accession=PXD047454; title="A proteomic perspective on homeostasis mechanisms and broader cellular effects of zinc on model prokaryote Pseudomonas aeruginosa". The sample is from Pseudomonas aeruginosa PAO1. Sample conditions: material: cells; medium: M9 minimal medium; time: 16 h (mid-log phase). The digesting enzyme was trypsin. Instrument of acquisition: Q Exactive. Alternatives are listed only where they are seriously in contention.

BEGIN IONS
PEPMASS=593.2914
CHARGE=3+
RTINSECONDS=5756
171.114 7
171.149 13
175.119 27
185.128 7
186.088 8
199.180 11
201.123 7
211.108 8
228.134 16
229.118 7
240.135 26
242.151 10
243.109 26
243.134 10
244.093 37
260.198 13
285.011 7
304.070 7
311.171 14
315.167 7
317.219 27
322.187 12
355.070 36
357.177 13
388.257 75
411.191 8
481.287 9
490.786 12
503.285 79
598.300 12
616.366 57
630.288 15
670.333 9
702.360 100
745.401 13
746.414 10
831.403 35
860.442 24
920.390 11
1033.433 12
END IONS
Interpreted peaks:
  260.198 y2
  317.219 y3
  388.257 y4
  503.285 y5
  616.366 y6
  745.401 y7
  860.442 y8
  228.134 b2
  357.177 b3
  211.108 b2-NH3
  242.151 internal AGI
  244.093 internal DAG
  315.167 internal EKG
Suggested sequence: INEKGDFNDEIDAGIK
Conf.: high
Modifications: none | Formula: C76H120N20O29 | Precursor mass error: -0.4 ppm | Share of listed intensity explained: 45% | Protein match: ATP synthase subunit alpha (atpA, Q9HT18) | Position in protein: 487-502 | Order not fixed by the main ion series: I1-N2, K4-N8, I15-K16